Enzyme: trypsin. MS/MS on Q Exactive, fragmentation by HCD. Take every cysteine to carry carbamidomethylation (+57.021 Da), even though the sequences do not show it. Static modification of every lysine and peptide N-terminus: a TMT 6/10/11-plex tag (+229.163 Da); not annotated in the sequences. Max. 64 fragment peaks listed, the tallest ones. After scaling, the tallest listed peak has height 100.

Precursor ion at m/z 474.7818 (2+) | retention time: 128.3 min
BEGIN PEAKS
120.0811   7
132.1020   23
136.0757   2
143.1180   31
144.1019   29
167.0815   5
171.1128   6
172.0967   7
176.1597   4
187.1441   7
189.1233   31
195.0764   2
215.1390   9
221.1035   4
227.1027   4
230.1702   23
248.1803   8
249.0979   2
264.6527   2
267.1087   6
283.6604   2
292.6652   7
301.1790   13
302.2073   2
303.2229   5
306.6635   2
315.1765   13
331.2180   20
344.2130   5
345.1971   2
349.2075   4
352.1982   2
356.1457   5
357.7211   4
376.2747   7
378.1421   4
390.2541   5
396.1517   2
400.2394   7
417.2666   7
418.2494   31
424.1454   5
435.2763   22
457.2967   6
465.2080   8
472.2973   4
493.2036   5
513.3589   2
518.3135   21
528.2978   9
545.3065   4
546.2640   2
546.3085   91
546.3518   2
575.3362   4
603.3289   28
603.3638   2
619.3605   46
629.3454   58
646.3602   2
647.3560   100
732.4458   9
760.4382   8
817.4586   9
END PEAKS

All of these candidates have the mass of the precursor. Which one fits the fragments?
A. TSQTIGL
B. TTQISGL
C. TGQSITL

A
b and y ions matched in the spectrum: 9 for A, 5 for B and 4 for C.

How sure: 0.99
Annotation:
m/z 132.1020: y1
m/z 171.1128: y2-H2O
m/z 187.1441: TI-CO internal
m/z 189.1233: y2
m/z 215.1390: TI internal
m/z 230.1702: whole tag
m/z 302.2073: y3
m/z 303.2229: a1
m/z 331.2180: b1
m/z 390.2541: a2
m/z 400.2394: b2-H2O
m/z 418.2494: b2
m/z 518.3135: a3
m/z 528.2978: b3-H2O
m/z 546.3085: b3
m/z 619.3605: a4
m/z 629.3454: b4-H2O
m/z 647.3560: b4
m/z 732.4458: a5
m/z 760.4382: b5
m/z 817.4586: b6